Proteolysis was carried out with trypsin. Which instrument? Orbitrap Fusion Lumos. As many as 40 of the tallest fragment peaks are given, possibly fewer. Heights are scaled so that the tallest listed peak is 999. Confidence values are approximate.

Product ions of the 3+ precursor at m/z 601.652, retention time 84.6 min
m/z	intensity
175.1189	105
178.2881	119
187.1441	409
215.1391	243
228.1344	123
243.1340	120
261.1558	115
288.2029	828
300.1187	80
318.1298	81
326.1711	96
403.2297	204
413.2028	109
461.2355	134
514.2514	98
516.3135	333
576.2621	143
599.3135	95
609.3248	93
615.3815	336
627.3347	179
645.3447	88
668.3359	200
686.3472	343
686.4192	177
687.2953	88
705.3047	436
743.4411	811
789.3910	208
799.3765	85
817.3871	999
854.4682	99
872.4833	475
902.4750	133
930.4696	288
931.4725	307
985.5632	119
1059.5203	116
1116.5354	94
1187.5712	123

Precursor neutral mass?
1801.934 Da, from (m/z − 1.00728) × 3.

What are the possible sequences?
1. TLSETIVQLIEDAENK (near certain, 99%)

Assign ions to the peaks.
187.1441 [a2], 215.1391 [b2], 261.1558 [y2], 300.1187 [int(SET-H2O)], 318.1298 [int(SET)], 413.2028 [b4-H2O], 461.2355 [y4], 514.2514 [b5-H2O], 576.2621 [y5], 627.3347 [b6-H2O], 645.3447 [b6], 687.2953 [y6-H2O], 705.3047 [y6], 854.4682 [b8-H2O], 931.4725 [y8], 985.5632 [b9]
Another precursor seems to contribute: ERAEISMLEGAVLDIR [z=3] - 175.1189 [y1], 288.2029 [y2], 403.2297 [y3], 516.3135 [y4], 599.3135 [b5], 615.3815 [y5], 686.3472 [b6], 686.4192 [y6], 743.4411 [y7], 817.3871 [b7], 872.4833 [y8], 930.4696 [b8], 1059.5203 [b9], 1116.5354 [b10], 1187.5712 [b11]